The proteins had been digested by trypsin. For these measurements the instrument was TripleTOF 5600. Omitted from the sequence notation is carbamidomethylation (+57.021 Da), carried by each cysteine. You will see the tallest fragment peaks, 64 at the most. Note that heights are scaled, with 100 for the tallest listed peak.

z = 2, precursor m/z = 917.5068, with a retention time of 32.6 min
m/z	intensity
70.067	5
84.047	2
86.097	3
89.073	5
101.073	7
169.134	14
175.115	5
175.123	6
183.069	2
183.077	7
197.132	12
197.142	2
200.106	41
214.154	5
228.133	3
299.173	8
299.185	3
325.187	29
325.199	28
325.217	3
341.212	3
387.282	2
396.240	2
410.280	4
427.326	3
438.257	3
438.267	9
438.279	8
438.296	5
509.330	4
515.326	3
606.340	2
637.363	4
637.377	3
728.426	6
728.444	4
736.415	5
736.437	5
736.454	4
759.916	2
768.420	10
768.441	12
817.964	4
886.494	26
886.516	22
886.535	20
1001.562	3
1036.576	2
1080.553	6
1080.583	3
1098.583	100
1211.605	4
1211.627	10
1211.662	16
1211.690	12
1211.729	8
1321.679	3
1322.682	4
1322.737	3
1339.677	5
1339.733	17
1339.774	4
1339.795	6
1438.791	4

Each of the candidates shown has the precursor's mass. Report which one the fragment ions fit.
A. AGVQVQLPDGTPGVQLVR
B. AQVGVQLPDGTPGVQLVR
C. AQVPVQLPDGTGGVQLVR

Candidate C.

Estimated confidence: 0.99
Peak annotations: y4 at 515.326; y7 at 728.444; y9 at 886.516; y11 at 1098.583; y12 at 1211.662; y12^2 at 606.340; y13 at 1339.733; y14 at 1438.791; y15^2 at 768.441; y16^2 at 817.964; b2 at 200.106; b3 at 299.173; b7 at 736.437; y11-H2O at 1080.583; y13-NH3 at 1322.682; y15-NH3^2 at 759.916; b2-NH3 at 183.077; QV internal at 228.133; QVP internal at 325.187; immonium P at 70.067; immonium L/I at 86.097